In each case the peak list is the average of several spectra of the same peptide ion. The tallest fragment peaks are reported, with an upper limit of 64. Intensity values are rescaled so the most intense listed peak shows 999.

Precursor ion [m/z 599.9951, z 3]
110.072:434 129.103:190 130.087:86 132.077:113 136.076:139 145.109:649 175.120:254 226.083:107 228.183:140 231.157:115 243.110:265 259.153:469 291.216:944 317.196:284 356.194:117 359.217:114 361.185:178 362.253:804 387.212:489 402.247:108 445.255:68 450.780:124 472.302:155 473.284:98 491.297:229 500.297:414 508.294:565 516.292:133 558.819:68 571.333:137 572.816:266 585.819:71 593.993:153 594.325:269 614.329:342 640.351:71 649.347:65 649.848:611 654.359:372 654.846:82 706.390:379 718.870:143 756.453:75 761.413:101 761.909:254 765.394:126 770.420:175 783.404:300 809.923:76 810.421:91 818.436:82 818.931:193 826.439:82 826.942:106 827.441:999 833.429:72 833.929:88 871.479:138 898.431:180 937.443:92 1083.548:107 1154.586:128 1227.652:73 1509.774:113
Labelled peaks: 291.216 is y1, 362.253 is y2, 491.297 is y3, 654.359 is y4, 783.404 is y5, 898.431 is y6, 585.819 is y7(2+), 1227.652 is y8, 614.329 is y8(2+), 649.848 is y9(2+), 706.390 is y10(2+), 770.420 is y11(2+), 259.153 is b1, 387.212 is b2, 500.297 is b3, 571.333 is b4, 450.780 is b6(2+), 508.294 is b7(2+), 572.816 is b8(2+), 718.870 is b10(2+), 473.284 is y3-H2O, 765.394 is y5-H2O, 761.413 is y11-H2O(2+), 761.909 is y11-NH3(2+), 231.157 is a1, 359.217 is a2, 472.302 is a3, 593.993 is prec-H2O(3+), 594.325 is prec-NH3(3+), 445.255 is internal-GK[iTRAQ4plex]D, 516.292 is internal-AGK[iTRAQ4plex]D, 136.076 is imm(Y), 145.109 is cleaved tag
Assignment: [iTRAQ4plex]-NQLAGK[iTRAQ4plex]DEYEAK[iTRAQ4plex] - 99%
Formula: C70[13C]9H128N19[15N]3O25 | Calculated monoisotopic mass: 1796.9634 Da | Intensity explained: 65% | Bond coverage: 11 of 11

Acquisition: Organism: Plasmodium falciparum. Dissociation method: HCD.